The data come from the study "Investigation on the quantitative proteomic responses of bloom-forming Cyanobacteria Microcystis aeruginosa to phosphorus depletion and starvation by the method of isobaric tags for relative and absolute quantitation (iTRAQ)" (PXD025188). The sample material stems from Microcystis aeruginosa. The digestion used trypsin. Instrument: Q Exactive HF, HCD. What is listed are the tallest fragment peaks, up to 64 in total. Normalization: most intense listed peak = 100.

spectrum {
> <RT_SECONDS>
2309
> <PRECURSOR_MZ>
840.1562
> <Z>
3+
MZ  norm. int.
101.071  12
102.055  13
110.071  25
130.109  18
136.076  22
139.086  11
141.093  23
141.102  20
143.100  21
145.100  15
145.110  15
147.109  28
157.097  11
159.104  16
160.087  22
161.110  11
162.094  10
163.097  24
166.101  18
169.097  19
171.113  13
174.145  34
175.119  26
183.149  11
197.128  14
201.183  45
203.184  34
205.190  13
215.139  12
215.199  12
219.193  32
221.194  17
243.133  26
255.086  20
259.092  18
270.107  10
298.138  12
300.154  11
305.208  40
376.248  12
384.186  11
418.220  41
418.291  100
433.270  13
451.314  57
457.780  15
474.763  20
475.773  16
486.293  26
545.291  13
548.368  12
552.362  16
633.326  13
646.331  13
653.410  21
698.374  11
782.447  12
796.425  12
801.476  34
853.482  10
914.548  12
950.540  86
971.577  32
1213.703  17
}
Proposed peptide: (itraq8)-LPASQIGLEIEIPAETTK(itraq8)
Confidence: high, 99%
Share of listed intensity explained: 37% | Cleavages seen: 11 of 17 | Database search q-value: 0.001 | From protein: Trigger factor (tig, B0JL93) | Protein positions: 8-25 | Taxon: Microcystis aeruginosa
Explained peaks: 101.071 [immonium Q] | 102.055 [immonium E] | 298.138 [int PAE] | 300.154 [int GLE] | 305.208 [cleaved tag] | 384.186 [int PASQ] | 418.291 [b1] | 451.314 [y1] | 475.773 [y6(2+)] | 552.362 [y2] | 653.410 [y3] | 782.447 [y4] | 801.476 [b5] | 853.482 [y5] | 914.548 [b6] | 950.540 [y6] | 971.577 [b7] | 1213.703 [b9]